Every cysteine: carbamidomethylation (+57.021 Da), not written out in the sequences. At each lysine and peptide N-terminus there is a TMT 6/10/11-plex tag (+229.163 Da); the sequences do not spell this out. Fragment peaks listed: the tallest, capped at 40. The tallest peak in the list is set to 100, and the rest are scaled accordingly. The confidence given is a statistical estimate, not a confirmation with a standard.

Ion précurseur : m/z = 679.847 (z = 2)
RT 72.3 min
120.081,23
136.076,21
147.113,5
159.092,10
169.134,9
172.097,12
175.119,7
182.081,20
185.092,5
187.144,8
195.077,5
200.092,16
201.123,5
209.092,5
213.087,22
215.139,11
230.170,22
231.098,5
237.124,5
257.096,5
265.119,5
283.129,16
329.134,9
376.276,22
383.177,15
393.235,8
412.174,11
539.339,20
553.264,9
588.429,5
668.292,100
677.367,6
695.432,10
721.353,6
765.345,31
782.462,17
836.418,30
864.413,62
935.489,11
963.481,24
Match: YCDPVVLTY 99%
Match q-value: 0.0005 | From protein: CCR4-NOT transcription complex subunit 1 (CNOT1, A5YKK6) | Organism: Homo sapiens | Neutral mass: 1357.679 Da | Termini: one end was not made by the enzyme
Peak assignments: 668.292 = b(3)+ | 864.413 = b(5)+ | 765.345 = b(4)+ | 836.418 = a(5)+ | 963.481 = b(6)+ | 230.170 = whole tag | 213.087 = int(DP) | 136.076 = imm Y | 182.081 = y(1)+ | 283.129 = y(2)+ | 935.489 = a(6)+ | 215.139 = int(LT) | 553.264 = b(2)+ | 393.235 = b(1)+ | 187.144 = int(LT-CO) | 185.092 = int(DP-CO) | 265.119 = y(2)-H2O+

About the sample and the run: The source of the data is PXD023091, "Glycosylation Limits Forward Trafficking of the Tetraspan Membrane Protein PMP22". Taxonomy: Homo sapiens. Conditions of this sample: strain: HEK293; material: cell lysate; treatment: anti-myc co-immunoprecipitation (PMP22 bait); extract: anti-myc immunoprecipitate; method: TMT 6-plex, MudPIT LC-MS/MS. Digestion enzyme: trypsin. Fragmentation | HCD.